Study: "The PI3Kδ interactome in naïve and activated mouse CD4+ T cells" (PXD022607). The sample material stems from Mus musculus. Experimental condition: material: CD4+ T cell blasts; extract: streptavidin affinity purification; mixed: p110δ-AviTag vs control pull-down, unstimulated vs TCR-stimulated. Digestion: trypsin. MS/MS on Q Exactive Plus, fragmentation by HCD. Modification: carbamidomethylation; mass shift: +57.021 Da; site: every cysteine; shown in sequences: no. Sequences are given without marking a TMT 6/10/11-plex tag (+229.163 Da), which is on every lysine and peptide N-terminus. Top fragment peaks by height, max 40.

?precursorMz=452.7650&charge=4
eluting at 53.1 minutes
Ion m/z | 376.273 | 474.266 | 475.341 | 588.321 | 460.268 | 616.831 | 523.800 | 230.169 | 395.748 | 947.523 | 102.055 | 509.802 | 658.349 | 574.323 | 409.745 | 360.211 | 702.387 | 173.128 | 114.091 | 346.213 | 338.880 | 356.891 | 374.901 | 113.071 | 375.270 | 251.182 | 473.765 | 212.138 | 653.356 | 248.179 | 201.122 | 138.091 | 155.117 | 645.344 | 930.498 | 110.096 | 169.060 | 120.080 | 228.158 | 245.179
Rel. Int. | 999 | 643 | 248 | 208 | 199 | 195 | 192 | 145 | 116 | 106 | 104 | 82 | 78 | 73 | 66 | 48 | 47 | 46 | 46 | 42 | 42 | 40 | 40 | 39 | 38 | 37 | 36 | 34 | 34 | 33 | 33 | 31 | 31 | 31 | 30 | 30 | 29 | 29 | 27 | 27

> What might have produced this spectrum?
* RWFVEVEGTVK	99%

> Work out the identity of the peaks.
ion	m/z
y1 +K	376.273
y2 +V	475.341
b3²⁺ +RWF	360.211
b4²⁺ +V	409.745
b5 +E	947.523
b5²⁺	474.266
b6²⁺ +V	523.800
b7²⁺ +E	588.321
b8²⁺ +G	616.831
b3-NH3	702.387
b5-NH3	930.498
b9-H2O²⁺	658.349
int(TV-CO)	173.128
int(TV)	201.122
immonium E	102.055
immonium F	120.080
intact tag	230.169

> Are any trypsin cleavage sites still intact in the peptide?
1 (after R1).

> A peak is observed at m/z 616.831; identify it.
Ion b8²⁺ is the peak at m/z 616.831: the first 8 residues (RWFVEVEG), charge 2+.

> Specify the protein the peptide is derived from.
Acetyl-CoA carboxylase 1 (Acaca, Q5SWU9), residues 2249 to 2259.